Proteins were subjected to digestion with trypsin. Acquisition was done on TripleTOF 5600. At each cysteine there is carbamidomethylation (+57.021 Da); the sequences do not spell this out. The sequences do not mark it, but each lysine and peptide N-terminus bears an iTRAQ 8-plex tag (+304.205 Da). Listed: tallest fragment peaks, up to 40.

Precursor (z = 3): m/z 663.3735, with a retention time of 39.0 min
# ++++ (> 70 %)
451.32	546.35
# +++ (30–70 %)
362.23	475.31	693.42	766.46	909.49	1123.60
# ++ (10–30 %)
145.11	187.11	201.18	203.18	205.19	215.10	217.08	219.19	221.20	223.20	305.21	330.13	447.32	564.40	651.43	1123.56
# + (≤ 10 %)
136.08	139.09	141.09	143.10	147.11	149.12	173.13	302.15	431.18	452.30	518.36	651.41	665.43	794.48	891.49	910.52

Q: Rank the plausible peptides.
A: GLAFTDVDVDSIK (prob. 0.99)

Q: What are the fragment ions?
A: b3 (546.35); y1 (451.32); b6 (909.49); b2 (475.31); y4 (766.46); b4 (693.42); b1 (362.23); b8 (1123.60); int DV-28 (187.11); y3 (651.43); int DV (215.10); y2 (564.40); a2 (447.32); intact tag (305.21); int TD (217.08); int DVD (330.13); a3 (518.36); b6-18 (891.49); b5 (794.48); int TDVD (431.18)

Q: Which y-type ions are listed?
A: y1, y2, y3 and y4.